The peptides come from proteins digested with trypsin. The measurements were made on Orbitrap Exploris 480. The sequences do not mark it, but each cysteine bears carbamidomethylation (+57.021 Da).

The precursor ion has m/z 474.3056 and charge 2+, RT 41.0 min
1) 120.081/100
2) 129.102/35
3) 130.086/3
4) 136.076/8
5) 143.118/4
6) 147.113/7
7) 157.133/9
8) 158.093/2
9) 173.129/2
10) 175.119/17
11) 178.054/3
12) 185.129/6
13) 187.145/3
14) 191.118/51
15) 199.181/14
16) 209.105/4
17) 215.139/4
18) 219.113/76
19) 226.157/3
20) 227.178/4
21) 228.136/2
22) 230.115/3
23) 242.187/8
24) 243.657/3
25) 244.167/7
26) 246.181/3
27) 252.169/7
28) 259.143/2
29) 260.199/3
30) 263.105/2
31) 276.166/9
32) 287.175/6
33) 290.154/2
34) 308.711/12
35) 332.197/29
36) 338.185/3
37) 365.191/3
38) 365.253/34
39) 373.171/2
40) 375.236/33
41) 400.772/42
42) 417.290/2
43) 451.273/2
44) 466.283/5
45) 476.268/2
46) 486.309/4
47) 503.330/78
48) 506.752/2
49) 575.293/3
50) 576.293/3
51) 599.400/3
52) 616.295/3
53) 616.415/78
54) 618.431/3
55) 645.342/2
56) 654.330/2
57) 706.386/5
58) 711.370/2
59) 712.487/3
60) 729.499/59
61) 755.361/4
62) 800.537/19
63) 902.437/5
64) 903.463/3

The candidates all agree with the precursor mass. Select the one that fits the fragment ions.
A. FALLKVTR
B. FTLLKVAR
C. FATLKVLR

Option A.

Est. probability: 99%
Labelled peaks: y(1) = 175.12; y(2) = 276.17; y(3) = 375.24; y(4) = 503.33; y(4)^2 = 252.17; y(5) = 616.42; y(5)^2 = 308.71; y(6) = 729.50; y(6)^2 = 365.25; y(7) = 800.54; y(7)^2 = 400.77; b(2) = 219.11; b(3) = 332.20; y(1)-NH3 = 158.09; y(2)-NH3 = 259.14; y(4)-NH3 = 486.31; y(4)-NH3^2 = 243.66; a(2) = 191.12; int AL-CO = 157.13; int AL = 185.13; int LL-CO = 199.18; int LL = 227.18; int LK = 242.19; immonium F = 120.08